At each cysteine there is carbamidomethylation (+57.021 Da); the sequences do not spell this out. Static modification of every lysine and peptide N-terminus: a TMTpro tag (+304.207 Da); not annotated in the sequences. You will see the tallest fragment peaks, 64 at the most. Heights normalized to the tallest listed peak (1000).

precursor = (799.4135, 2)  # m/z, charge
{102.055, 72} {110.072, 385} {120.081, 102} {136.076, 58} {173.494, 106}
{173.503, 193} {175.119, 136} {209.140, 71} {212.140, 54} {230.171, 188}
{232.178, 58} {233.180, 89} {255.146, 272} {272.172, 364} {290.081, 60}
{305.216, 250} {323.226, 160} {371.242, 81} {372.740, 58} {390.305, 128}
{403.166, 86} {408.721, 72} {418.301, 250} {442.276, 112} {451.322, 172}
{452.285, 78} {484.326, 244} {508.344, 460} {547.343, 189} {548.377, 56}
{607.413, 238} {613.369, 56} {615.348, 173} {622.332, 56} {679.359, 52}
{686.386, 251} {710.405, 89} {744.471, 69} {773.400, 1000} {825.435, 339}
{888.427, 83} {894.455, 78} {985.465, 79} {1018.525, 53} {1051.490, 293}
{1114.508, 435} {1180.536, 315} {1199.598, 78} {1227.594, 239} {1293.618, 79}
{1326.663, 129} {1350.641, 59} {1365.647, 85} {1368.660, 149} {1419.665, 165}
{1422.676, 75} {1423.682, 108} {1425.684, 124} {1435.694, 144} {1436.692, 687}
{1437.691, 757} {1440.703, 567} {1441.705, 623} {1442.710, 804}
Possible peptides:
- IEYDCELVPR 99%
Calculated mass: 1596.8142 Da
Share of listed intensity explained: 40%
Bond coverage: 9 of 9
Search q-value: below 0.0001
Species: Mus musculus
Order not fixed by the main ion series: none
Fragment assignments:
102.055  E immonium
136.076  Y immonium
175.119  y1
255.146  y2-NH3
272.172  y2
305.216  cleaved tag
371.242  y3
390.305  a1
403.166  int. CEL
418.301  b1
484.326  y4
547.343  b2
613.369  y5
710.405  b3
773.400  y6
825.435  b4
888.427  y7
985.465  b5
1051.490  y8
1114.508  b6
1180.536  y9
1199.598  a7
1227.594  b7
1326.663  b8

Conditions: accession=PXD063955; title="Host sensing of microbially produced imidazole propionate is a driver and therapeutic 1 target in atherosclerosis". Taxonomy: Mus musculus. Peptides were produced with trypsin as the protease. These are HCD spectra acquired on Orbitrap Fusion.